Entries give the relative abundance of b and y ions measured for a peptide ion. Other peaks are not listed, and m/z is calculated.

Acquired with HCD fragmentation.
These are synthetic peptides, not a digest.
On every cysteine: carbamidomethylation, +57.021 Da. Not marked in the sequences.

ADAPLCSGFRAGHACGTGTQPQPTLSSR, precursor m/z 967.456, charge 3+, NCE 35
175.1190 7 y1+
187.0713 19 b2+
258.1085 11 b3+
262.1510 3 y2+
330.6874 3 y6++
349.1830 10 y3+
355.1612 9 b4+
462.2671 5 y4+
468.2453 6 b5+
563.3148 3 y5+
660.3675 49 y6+
670.8118 4 b13++
706.3304 5 b14++
772.3294 3 b8+
788.4261 7 y7+
849.4048 5 y16++
885.4789 100 y8+
944.4149 5 b19++
991.4847 4 y19++
1008.4442 6 b20++
1013.5374 11 y9+
1065.0189 4 y20++
1075.4989 3 b10+
1093.5297 11 y21++
1114.5851 8 y10+
1120.9999 3 b22++
1137.0457 22 y22++
1171.6066 16 y11+
1203.5575 4 b12+
1217.0609 29 y23++
1272.6543 4 y12+
1273.6030 14 y24++
1322.1294 19 y25++
1329.6757 11 y13+
1340.6165 4 b13+
1411.6536 3 b14+
1489.7064 10 y14+
1560.7435 5 y15+

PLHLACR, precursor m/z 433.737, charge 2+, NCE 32
175.1190 13 y1+
211.1441 7 b2+
328.6685 100 y5++
348.2030 14 b3+
385.2105 14 y6++
406.1867 34 y3+
519.2708 69 y4+
656.3297 68 y5+
769.4138 15 y6+

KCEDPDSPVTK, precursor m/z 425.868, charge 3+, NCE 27
147.1128 11 y1+
222.6445 28 y4++
248.1605 34 y2+
266.1605 10 y5++
267.1049 3 b4++
289.1329 6 b2+
315.6312 6 b5++
347.2289 14 y3+
372.2003 16 y7++
373.1447 2 b6++
416.6607 2 b7++
418.1755 12 b3+
444.2816 44 y4+
531.3137 40 y5+
533.2025 100 b4+
630.2552 4 b5+
646.3406 18 y6+
743.3934 6 y7+
745.2821 28 b6+
832.3141 6 b7+

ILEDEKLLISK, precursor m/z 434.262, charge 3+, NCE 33
147.1128 42 y1+
227.1754 33 b2+
234.1448 100 y2+
347.2289 30 y3+
351.2496 4 y6++
415.7709 9 y7++
460.3130 37 y4+
471.2449 4 b4+
473.2844 22 y8++
537.8057 29 y9++
573.3970 40 y5+
594.3477 29 y10++
701.4920 19 y6+
728.3825 32 b6+
830.5346 14 y7+
841.4666 22 b7+
945.5615 32 y8+
954.5506 8 b8+
1074.6041 15 y9+

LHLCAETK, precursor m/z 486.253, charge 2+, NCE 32
147.1128 14 y1+
248.1605 40 y2+
251.1503 94 b2+
364.2343 19 b3+
377.2031 4 y3+
413.1998 1 b7++
429.7105 100 y7++
448.2402 11 y4+
524.2650 3 b4+
595.3021 6 b5+
608.2708 32 y5+
721.3549 91 y6+
724.3447 10 b6+
825.3923 2 b7+
858.4138 7 y7+

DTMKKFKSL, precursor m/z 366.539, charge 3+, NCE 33
132.1019 68 y1+
217.0819 41 b2+
219.1339 75 y2+
247.6523 2 y4++
311.6998 4 y5++
347.2289 73 y3+
375.7473 41 y6++
440.2415 32 b7++
441.2675 63 y7++
476.2173 2 b4+
483.7575 13 b8++
491.7914 28 y8++
494.2973 55 y4+
622.3923 100 y5+
750.4872 60 y6+
881.5277 4 y7+

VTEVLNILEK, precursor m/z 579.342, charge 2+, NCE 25
147.1128 6 y1+
201.1234 56 b2+
276.1554 9 y2+
330.1660 24 b3+
365.2289 3 y6++
389.2395 10 y3+
414.7631 1 y7++
429.2344 11 b4+
479.2844 3 y8++
502.3235 6 y4+
529.8082 18 y9++
542.3184 3 b5+
616.3665 29 y5+
656.3614 1 b6+
729.4505 59 y6+
769.4454 2 b7+
828.5189 51 y7+
882.5295 1 b8+
957.5615 100 y8+
1011.5721 1 b9+
1058.6093 28 y9+

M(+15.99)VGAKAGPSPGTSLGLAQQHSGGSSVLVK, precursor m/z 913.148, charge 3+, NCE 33
147.1128 100 y1+
246.1812 96 y2+
247.1111 78 b2+
304.1326 92 b3+
359.2653 66 y3+
375.1697 51 b4+
485.7694 26 y10++
503.2646 22 b5+
574.3018 51 b6+
579.2846 22 b13++
746.4407 35 y8+
815.4080 40 b9+
833.4727 64 y9+
834.4574 55 y17++
952.9860 42 b20++
962.0184 61 y20++
970.5316 73 y10+
1054.0608 36 y22++
1082.5715 66 y23++
1118.0901 45 y24++
1140.5555 38 b25++
1246.6317 38 b27++
1297.6859 44 y13+

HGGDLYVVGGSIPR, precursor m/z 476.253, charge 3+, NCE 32
175.1190 4 y1+
195.0876 4 b2+
272.1717 11 y2+
322.1454 1 b6++
367.1360 11 b4+
385.2558 2 y3+
472.2878 5 y4+
480.2201 32 b5+
529.3093 25 y5+
586.3307 100 y6+
643.2834 68 b6+
685.3992 38 y7+
742.3519 38 b7+
784.4676 4 y8+

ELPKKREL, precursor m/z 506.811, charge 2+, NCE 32
132.1019 1 y1+
243.1339 5 b2+
337.2214 3 y5++
376.7425 2 b6++
385.7478 100 y6++
417.2456 4 y3+
441.2638 7 b7++
442.2898 8 y7++
545.3406 16 y4+
673.4355 12 y5+
752.4777 1 b6+
770.4883 50 y6+
881.5203 1 b7+
883.5724 1 y7+

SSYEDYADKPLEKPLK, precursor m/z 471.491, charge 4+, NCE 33
147.1128 38 y1+
175.0713 65 b2+
179.1284 4 y3++
243.1759 2 y4++
260.1969 14 y2+
338.1347 4 b3+
356.5535 1 y9+++
357.2496 80 y3+
364.2393 2 y6++
380.2325 4 y10+++
412.7657 34 y7++
434.5870 12 y11+++
467.1772 3 b4+
472.9293 3 y12+++
476.8131 37 y8++
485.3446 29 y4+
515.9435 2 y13+++
534.3266 21 y9++
569.8452 58 y10++
582.2042 6 b5+
599.3086 1 y15+++
614.3872 15 y5+
651.3768 48 y11++
708.8903 77 y12++
727.4713 11 y6+
773.4116 59 y13++
824.5240 100 y7+
854.9432 2 y14++
952.6190 9 y8+
1067.6459 7 y9+
1138.6830 5 y10+